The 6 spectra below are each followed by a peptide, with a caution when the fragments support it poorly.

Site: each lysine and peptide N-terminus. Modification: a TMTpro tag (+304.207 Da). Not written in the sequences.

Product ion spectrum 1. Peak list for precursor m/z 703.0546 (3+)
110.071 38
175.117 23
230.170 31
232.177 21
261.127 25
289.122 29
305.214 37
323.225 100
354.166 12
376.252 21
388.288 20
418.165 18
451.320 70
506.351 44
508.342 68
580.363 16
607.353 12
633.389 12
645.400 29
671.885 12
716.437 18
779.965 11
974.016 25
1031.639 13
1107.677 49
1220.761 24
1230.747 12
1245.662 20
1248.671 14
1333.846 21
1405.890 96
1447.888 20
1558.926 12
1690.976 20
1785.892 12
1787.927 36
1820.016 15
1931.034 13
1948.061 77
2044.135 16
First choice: unidentified

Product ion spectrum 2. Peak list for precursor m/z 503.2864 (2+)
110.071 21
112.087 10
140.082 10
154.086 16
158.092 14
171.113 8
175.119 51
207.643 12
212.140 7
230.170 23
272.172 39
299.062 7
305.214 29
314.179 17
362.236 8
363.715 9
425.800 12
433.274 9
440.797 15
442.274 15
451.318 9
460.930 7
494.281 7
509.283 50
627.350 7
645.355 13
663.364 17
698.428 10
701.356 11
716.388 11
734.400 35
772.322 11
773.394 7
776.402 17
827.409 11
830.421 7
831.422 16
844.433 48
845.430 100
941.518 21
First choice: PSSSAPR (toss-up)
Fragment matches:
| m/z | ion |
|---|---|
| 175.12 | y1 |
| 272.17 | y2 |
| 734.40 | b5 |
| 305.21 | tag ion |
| 663.36 | b4 |
| 158.09 | y1-NH3 |
| 645.36 | b4-H2O |
| 716.39 | b5-H2O |
| 112.09 | R-NH3 immonium |
| 494.28 | p-H2O^2 |

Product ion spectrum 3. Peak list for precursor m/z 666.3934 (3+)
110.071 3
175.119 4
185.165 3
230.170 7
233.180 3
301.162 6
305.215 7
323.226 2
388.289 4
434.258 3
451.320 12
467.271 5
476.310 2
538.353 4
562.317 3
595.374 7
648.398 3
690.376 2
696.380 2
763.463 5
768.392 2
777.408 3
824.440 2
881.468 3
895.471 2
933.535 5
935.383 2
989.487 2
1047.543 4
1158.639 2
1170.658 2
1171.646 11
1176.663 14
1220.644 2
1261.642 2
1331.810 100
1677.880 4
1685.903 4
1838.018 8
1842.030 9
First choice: unidentified

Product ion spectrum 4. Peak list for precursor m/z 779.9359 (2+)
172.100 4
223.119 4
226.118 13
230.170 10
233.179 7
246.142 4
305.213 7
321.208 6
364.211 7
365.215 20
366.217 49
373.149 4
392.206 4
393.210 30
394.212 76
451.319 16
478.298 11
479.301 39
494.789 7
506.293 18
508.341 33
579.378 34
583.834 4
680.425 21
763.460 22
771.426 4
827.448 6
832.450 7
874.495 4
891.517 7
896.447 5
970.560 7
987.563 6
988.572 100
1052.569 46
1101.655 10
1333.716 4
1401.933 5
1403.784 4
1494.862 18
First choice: none found

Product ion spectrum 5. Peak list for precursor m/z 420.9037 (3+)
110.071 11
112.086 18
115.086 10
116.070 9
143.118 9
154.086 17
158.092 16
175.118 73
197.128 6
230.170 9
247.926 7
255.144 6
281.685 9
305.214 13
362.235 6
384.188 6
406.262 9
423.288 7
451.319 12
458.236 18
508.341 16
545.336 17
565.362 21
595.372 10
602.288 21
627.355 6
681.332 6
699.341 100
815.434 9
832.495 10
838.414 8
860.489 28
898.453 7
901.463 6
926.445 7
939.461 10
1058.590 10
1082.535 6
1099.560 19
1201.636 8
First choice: TRPGSGPER (very likely)
Stretches of unproven order: G4-S5, P7-E8
Fragment matches:
| m/z | ion |
|---|---|
| 699.34 | y7 |
| 175.12 | y1 |
| 860.49 | b6 |
| 602.29 | y6 |
| 458.24 | y4 |
| 112.09 | R-NH3 immonium |
| 545.34 | b2-NH3 |
| 158.09 | y1-NH3 |
| 305.21 | tag ion |
| 832.50 | a6 |
| 281.69 | b2^2 |
| 406.26 | b1 |
| 838.41 | y8-NH3 |
| 681.33 | y7-H2O |
| 384.19 | y3-NH3 |

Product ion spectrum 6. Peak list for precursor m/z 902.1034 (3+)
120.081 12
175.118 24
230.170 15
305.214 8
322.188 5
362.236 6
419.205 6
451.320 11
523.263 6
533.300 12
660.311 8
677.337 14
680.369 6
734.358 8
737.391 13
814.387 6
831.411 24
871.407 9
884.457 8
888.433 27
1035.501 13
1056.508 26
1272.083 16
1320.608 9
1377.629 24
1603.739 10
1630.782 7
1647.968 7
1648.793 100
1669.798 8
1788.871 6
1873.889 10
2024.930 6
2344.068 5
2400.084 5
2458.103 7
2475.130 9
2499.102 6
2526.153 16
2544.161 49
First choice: not identified

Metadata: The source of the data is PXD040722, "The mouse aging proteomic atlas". Taxonomy: Mus musculus. Peptides were generated by digestion with trypsin. Which instrument? Orbitrap Fusion Lumos.